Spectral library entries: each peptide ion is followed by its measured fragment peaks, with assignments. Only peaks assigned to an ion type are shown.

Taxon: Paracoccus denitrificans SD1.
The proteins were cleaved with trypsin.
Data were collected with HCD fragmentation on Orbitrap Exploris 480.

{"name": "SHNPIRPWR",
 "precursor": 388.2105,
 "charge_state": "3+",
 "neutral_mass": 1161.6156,
 "mz_values": [86.097, 110.072, 112.087, 175.119, 197.103, 207.087, 225.098, 252.108, 321.129, 339.142, 359.201, 382.208, 404.234, 412.748, 458.251, 461.256, 469.769, 597.323],
 "intensity_values": [393, 279, 51, 272, 139, 79, 538, 57, 42, 57, 447, 67, 69, 614, 118, 187, 999, 42],
 "assignment": ["Imm-L/I", "Imm-H", "Imm-R-NH3", "y1", "a2", "b2-H2O", "b2", "internal HN", "b3-H2O", "b3", "y8^3", "precursor-H2O^3", "y6-NH3^2", "y6^2", "y3", "y7-NH3^2", "y7^2", "y4-NH3"]}
Confidence: 95%

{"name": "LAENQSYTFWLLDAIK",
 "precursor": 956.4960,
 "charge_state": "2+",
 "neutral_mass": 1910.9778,
 "mz_values": [147.113, 157.134, 159.092, 185.128, 201.087, 226.082, 243.109, 244.092, 260.197, 312.130, 314.171, 315.129, 330.139, 331.234, 354.141, 372.151, 413.239, 428.213, 443.190, 446.261, 528.279, 539.246, 556.271, 559.345, 626.276, 672.428, 858.508, 1005.579, 1106.625, 1269.689, 1356.721, 1467.751, 1484.779, 1598.826],
 "intensity_values": [278, 492, 97, 850, 164, 312, 361, 224, 193, 91, 320, 138, 81, 326, 183, 123, 125, 235, 103, 582, 99, 191, 201, 566, 141, 578, 684, 536, 973, 700, 999, 169, 208, 200],
 "assignment": ["y1", "a2", "Imm-W", "b2", "internal AE", "internal EN-H2O", "internal NQ", "internal EN", "y2", "internal NQS-H2O", "b3", "internal AEN", "internal NQS", "y3", "internal ENQ-H2O", "internal ENQ", "internal LLDA", "b4", "internal AENQ", "y4", "a5", "b5-NH3", "b5", "y5", "b6-NH3", "y6", "y7", "y8", "y9", "y10", "y11", "y12-NH3", "y12", "y13"]}
Confidence: 99%